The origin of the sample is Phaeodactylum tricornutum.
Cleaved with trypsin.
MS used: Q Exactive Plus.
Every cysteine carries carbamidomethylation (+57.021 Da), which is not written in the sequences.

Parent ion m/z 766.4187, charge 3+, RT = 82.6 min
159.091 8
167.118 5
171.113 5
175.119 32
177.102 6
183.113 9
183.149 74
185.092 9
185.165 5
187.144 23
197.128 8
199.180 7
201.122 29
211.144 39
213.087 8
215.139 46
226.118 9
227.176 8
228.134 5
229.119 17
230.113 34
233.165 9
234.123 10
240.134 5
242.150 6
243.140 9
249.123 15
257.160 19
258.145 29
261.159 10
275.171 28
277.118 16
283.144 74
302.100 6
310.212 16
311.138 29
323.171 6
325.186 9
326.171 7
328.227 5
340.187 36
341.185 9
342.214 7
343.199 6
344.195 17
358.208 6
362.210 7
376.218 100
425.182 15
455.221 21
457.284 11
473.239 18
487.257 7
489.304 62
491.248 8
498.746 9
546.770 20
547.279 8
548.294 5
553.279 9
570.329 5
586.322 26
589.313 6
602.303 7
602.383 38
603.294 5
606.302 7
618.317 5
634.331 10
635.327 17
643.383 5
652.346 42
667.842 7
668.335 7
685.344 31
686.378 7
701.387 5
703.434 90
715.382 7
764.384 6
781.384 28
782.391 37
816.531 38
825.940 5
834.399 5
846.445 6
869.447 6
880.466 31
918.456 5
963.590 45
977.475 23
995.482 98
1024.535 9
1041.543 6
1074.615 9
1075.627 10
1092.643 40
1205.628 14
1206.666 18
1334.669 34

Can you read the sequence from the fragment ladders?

A neutral mass of 2296.234 Da follows from the precursor at m/z 766.4187 with charge 3+.

y series | from C-terminus | start H2O + H+ (19.018):
y2 275.171: +256.153 = maybe K + Q; order not shown
y3 376.218: +101.047 = T
y4 489.304: +113.086 = L/I
y5 602.383: +113.079 = L/I
y6 703.434: +101.051 = T
y7 816.531: +113.097 = L/I
y8 963.590: +147.059 = F
y9 1092.643: +129.053 = E
Mass difference, last y ion to MH+: 1204.60 = a gap, not read here

b ions: N-terminus first, starting mass one proton (1.007):
b2 311.138: +310.131 = maybe F + Y; order not shown
b3 425.182: +114.044 = N
b4 553.279: +128.097 = K
b5 652.346: +99.067 = V
b6 781.384: +129.038 = E
b7 880.466: +99.082 = V
b8 995.482: +115.016 = D
b10 1205.628: +210.146 = maybe L/I + P; order not shown
b11 1334.669: +129.041 = E

These singly charged ions give only part of the sequence: [310.131 Da]NKVEVD[210.146 Da]EFLTLLT[256.153 Da]. L = Leu or Ile.

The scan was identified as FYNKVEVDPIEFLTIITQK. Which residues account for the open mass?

310.131 = FY (calculated 310.132)
210.146 = PI (calculated 210.137)
256.153 = QK (calculated 256.154)
Peptide mass: 2296.235 Da (calculated).

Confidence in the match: near certain, 99%
Annotation: 376.22 [y3], 995.48 [b8], 703.43 [y6], 283.14 [a2], 183.15 [PI-CO internal], 489.30 [y4], 215.14 [LT internal], 963.59 [y8], 652.35 [b5], 1092.64 [y9], 211.14 [PI internal], 602.38 [y5], 816.53 [y7], 340.19 [PIE internal], 230.11 [TQ internal], 1334.67 [b11], 880.47 [b7], 201.12 [VE-CO internal], 311.14 [b2], 258.15 [y2-NH3], 781.38 [b6], 275.17 [y2], 977.48 [b8-H2O], 187.14 [LT-CO internal], 546.77 [b9^2], 257.16 [y2-H2O], 635.33 [b5-NH3], 344.20 [FLT-H2O internal], 229.12 [VE internal], 277.12 [EF internal], 425.18 [b3], 249.12 [EF-CO internal], 1205.63 [b10], 634.33 [b5-H2O], 1075.63 [y9-H2O isotope], 261.16 [FL internal], 1074.62 [y9-H2O], 233.17 [FL-CO internal], 185.09 [DP-CO internal], 325.19 [ITQ-H2O internal], 553.28 [b4], 227.18 [II internal], 197.13 [LT-H2O internal], 491.25 [EFLT internal], 213.09 [DP internal], 667.84 [b11^2], 199.18 [II-CO internal], 326.17 [DPI internal], 342.21 [NKV internal], 487.26 [PIEF internal], 362.21 [FLT internal], 343.20 [ITQ internal], 358.21 [y3-H2O], 701.39 [PIEFLT internal], 643.38 [y11-NH3^2]